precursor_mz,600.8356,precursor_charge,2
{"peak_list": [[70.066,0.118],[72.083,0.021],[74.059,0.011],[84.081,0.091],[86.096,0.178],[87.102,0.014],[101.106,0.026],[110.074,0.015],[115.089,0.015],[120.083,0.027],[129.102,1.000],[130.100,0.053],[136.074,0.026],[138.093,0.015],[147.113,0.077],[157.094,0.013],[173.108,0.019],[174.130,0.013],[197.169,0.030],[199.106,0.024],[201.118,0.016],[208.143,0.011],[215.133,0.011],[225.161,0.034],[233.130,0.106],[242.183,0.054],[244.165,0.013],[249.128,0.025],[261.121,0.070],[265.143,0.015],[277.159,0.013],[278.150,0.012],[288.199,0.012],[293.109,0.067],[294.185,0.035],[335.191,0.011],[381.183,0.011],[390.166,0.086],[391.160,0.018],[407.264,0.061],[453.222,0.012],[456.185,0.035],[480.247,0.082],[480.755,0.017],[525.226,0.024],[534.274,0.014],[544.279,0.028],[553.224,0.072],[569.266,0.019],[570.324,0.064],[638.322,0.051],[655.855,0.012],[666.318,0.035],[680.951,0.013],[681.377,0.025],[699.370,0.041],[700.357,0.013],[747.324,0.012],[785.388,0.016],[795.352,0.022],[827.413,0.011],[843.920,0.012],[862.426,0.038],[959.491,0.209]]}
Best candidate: LKPYEYLFK - near certain, 99%
PTMs: none
Chemical formula: C61H89N11O14
Backbone bonds with an ion: 8 of 8
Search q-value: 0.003
Protein match: acid phosphatase (100577516, A0A7M7GUP2)
Location: 182-190
Measured neutral mass: 1199.657 Da
Order taken from the database: none
Peak labels:
  129.102 y1-H2O
  959.491 y7
  86.096 immonium L/I
  70.066 immonium P
  84.081 immonium K-NH3
  390.166 internal PYE
  480.247 y7 2+
  147.113 y1
  553.224 internal PYEY
  570.324 y4
  407.264 y3
  242.183 b2
  699.370 y5
  862.426 y6
  294.185 y2
  666.318 internal PYEYL
  225.161 b2-NH3
  544.279 y8 2+
  120.083 immonium F
  101.106 immonium K
  136.074 immonium Y
  681.377 y5-H2O
  569.266 internal YEYL
  480.755 y7 2+ M+1
  277.159 y2-NH3

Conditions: Origin (species): Apis mellifera. Sample details: material: sperm; time: adult male, 2-3 weeks after emergence; method: MudPIT, strong cation exchange then C18, Agilent QTOF. Proteolysis was carried out with trypsin.